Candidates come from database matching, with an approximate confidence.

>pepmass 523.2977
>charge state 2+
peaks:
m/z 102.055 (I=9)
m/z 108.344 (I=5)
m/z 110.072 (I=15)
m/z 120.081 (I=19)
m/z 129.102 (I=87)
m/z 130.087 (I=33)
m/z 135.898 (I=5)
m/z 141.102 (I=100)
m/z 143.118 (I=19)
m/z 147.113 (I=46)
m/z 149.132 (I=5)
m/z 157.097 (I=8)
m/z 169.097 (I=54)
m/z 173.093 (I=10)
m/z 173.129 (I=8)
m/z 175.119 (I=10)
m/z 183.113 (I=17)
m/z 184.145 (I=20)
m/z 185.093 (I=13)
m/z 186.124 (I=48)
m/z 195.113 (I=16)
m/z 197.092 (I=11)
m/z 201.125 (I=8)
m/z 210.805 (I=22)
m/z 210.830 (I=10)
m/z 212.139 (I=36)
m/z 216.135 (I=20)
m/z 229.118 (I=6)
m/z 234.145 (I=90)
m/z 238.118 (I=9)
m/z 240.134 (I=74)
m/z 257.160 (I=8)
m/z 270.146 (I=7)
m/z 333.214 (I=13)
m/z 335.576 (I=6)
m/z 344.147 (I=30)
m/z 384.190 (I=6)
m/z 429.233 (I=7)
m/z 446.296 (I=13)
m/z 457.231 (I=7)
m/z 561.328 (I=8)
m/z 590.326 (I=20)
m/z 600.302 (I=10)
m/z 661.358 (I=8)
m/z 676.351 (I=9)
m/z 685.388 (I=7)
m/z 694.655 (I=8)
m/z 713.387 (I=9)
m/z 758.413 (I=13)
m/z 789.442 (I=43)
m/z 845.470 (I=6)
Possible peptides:
* (cam)-AKLDDLVSK (prob. 55%)
* AK(cam)LDDLVSK (prob. 20%)
* none of these (prob. 25%)
The site of the modification is ambiguous.
Ion assignments for the leading candidate: 147.113 (y1+), 234.145 (y2+), 333.214 (y3+), 446.296 (y4+), 561.328 (y5+), 676.351 (y6+), 789.442 (y7+), 257.160 (b2+), 600.302 (b5+), 713.387 (b6+), 129.102 (y1-H2O+), 130.087 (y1-NH3+), 216.135 (y2-H2O+), 240.134 (b2-NH3+), 685.388 (a6+), 344.147 (int LDD), 457.231 (int LDDL)

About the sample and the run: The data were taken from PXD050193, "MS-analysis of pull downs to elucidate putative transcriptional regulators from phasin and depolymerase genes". Sample species: Cupriavidus necator H16. Conditions of this sample: strain: Re2058/pCB113 (derived from H16); material: promoter pull-down eluate from crude protein extract; medium: mineral salts medium with canola oil and urea; treatment: promoter DNA pull-down. The digestion used trypsin. Which instrument? Q Exactive HF. Processing: isotope clusters collapsed and converted to charge 1; other peaks left as measured.